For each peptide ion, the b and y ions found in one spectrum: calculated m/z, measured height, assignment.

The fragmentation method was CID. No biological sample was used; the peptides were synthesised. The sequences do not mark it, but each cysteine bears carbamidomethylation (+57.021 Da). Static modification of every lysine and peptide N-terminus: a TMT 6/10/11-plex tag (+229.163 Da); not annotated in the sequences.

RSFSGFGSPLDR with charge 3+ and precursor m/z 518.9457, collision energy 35
175.119 22 y1
193.639 1 b1 2+
237.155 3 b2 2+
250.645 5 y4 2+
290.146 1 y2
354.206 3 b4 2+
382.716 7 b5 2+
403.230 3 y3
456.250 12 b6 2+
484.761 8 b7 2+
500.283 22 y4
528.277 17 b8 2+
576.804 3 b9 2+
587.315 7 y5
633.346 18 b10 2+
644.336 20 y6
690.859 100 b11 2+
791.405 3 y7
848.426 4 y8
1055.547 3 b8

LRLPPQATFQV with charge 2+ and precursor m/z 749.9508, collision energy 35
343.254 2 b1
393.213 1 y3
467.805 4 b6 2+
499.355 7 b2
503.324 5 b7 2+
553.848 17 b8 2+
612.439 9 b3
627.382 25 b9 2+
691.411 100 b10 2+
693.357 2 y6
709.492 2 b4
790.409 2 y7
887.462 14 y8
934.604 5 b6
1000.546 2 y9
1005.641 7 b7
1106.688 7 b8
1156.647 3 y10
1253.757 9 b9

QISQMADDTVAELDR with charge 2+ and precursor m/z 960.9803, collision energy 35
290.146 2 y2
358.229 39 b1
403.230 13 y3
459.730 2 y8 2+
471.313 29 b2
532.273 6 y4
552.762 1 y10 2+
558.345 14 b3
603.310 11 y5
618.282 2 y11 2+
686.403 31 b4
702.378 8 y6
782.370 2 y14 2+
803.426 100 y7
817.444 25 b5
888.481 23 b6
918.453 94 y8
1003.508 70 b7
1033.480 19 y9
1104.517 30 y10
1118.535 81 b8
1219.583 10 b9
1235.557 26 y11
1318.651 19 b10
1363.616 7 y12
1389.688 11 b11
1450.648 46 y13
1518.731 18 b12
1563.732 33 y14
1631.815 4 b13
1746.842 32 b14

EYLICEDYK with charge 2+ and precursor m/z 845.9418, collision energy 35
359.213 14 b1
376.276 19 y1
472.223 2 y5 2+
522.276 18 b2
528.765 3 y6 2+
539.339 100 y2
585.307 2 y7 2+
635.360 39 b3
654.366 18 y3
748.444 32 b4
783.409 10 y4
908.475 7 b5
943.439 46 y5
1037.517 15 b6
1056.523 26 y6
1152.544 93 b7
1169.607 15 y7
1315.608 6 b8
1332.671 18 y8

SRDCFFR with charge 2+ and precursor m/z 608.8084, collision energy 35
175.119 6 y1
315.147 1 y4 2+
317.202 2 b1
322.187 2 y2
374.684 2 b4 2+
448.218 2 b5 2+
450.711 3 y6 2+
469.256 3 y3
473.303 27 b2
521.753 19 b6 2+
588.330 94 b3
629.286 100 y4
744.313 37 y5
895.429 2 b5
1042.498 30 b6

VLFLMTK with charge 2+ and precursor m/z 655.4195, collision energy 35
329.239 60 b1
376.276 27 y1
442.323 57 b2
477.323 44 y2
589.391 59 b3
608.364 58 y3
702.475 48 b4
721.448 64 y4
833.516 31 b5
868.516 79 y5
934.563 18 b6
981.600 100 y6

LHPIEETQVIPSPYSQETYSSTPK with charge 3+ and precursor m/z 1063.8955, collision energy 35
343.254 3 b1
376.276 7 y1
410.250 3 b5 2+
473.328 30 y2
474.771 4 b6 2+
480.313 14 b2
525.295 5 b7 2+
571.301 2 y8 2+
574.376 8 y3
577.366 2 b3
589.324 41 b8 2+
638.859 63 b9 2+
661.408 11 y4
690.450 11 b4
695.401 22 b10 2+
748.440 21 y5
760.378 1 y11 2+
787.443 2 b12 2+
808.904 24 y12 2+
819.493 7 b5
835.969 3 b13 2+
852.420 2 y13 2+
900.946 100 y14 2+
911.504 15 y6
917.501 6 b14 2+
948.535 9 b6
957.488 46 y15 2+
961.017 3 b15 2+
1007.023 3 y16 2+
1012.551 17 y7
1025.046 6 b16 2+
1049.583 4 b7
1089.568 7 b17 2+
1121.576 2 y18 2+
1140.091 11 b18 2+
1141.594 13 y8
1177.641 7 b8
1186.097 2 y19 2+
1221.623 12 b19 2+
1250.618 2 y20 2+
1265.139 4 b20 2+
1269.652 4 y9
1276.710 34 b9
1308.655 5 b21 2+
1355.687 3 y22 2+
1356.684 9 y10
1359.179 17 b22 2+
1389.794 85 b10
1407.705 1 b23 2+
1424.216 2 y23 2+
1519.748 1 y11
1573.879 5 b12
1616.801 7 y12
1703.833 3 y13
1800.885 37 y14
1833.995 1 b14
1913.969 3 y15

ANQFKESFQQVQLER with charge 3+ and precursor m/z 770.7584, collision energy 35
273.156 3 y4 2+
301.207 8 b1
304.162 3 y2
415.250 8 b2
417.246 6 y3
524.283 40 y8 2+
543.309 13 b3
545.304 14 y4
588.843 89 b6 2+
632.359 48 b7 2+
644.373 14 y5
690.377 10 b4
705.893 27 b8 2+
769.922 2 b9 2+
772.431 6 y6
810.949 22 y11 2+
833.951 100 b10 2+
883.486 48 b11 2+
884.483 48 y12 2+
900.490 19 y7
947.515 38 b12 2+
948.512 68 y13 2+
1004.057 14 b13 2+
1005.534 21 y14 2+
1047.558 19 y8
1068.578 70 b14 2+
1134.590 35 y9
1176.678 3 b6
1263.710 14 b7
1410.778 3 b8
1538.837 2 b9